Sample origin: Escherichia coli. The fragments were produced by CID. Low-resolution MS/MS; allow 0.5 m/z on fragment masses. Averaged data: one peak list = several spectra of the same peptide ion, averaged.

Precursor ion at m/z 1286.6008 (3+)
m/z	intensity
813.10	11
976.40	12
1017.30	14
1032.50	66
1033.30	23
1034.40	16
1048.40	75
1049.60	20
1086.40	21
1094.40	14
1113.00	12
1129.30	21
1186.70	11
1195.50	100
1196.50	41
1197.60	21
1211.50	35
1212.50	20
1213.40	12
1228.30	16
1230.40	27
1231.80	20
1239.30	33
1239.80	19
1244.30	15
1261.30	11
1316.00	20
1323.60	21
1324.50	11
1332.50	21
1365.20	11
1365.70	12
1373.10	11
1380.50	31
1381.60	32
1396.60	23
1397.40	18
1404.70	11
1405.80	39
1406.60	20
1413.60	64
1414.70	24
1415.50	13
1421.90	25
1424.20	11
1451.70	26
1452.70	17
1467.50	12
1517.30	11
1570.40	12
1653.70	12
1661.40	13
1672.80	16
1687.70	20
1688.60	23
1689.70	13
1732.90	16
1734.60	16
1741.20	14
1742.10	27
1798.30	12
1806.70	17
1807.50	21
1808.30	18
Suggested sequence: AEVM(ox)DVANAVLDGTDAVM(ox)LSAETAAGQYPSETVAAMAR
ID confidence: highly likely, 90%
Runners-up: none found
Mods: oxidation on M4 and oxidation on M18 | Bond coverage: 10 of 37 | Residues the ladder does not order: A1-V10, D12-V17, M18-A24, P29-E31, T32-A35, M36-R38
Fragment annotation:
- 1195.50: y11
- 1032.50: y10
- 1413.60: b28^2+
- 1196.50: y11 isotope
- 1239.30: b25^2+
- 1381.60: y13 isotope
- 1380.50: y13
- 1451.70: y14
- 1421.90: y28^2+
- 1688.60: b17 isotope
- 1033.30: y10 isotope
- 1323.60: y12
- 1687.70: b17
- 1452.70: y14 isotope
- 1741.20: b35^2+
- 1661.40: b33-H2O^2+
- 1570.40: b31^2+
- 1324.50: y12 isotope
- 1404.70: b28-H2O^2+
- 1365.20: y27^2+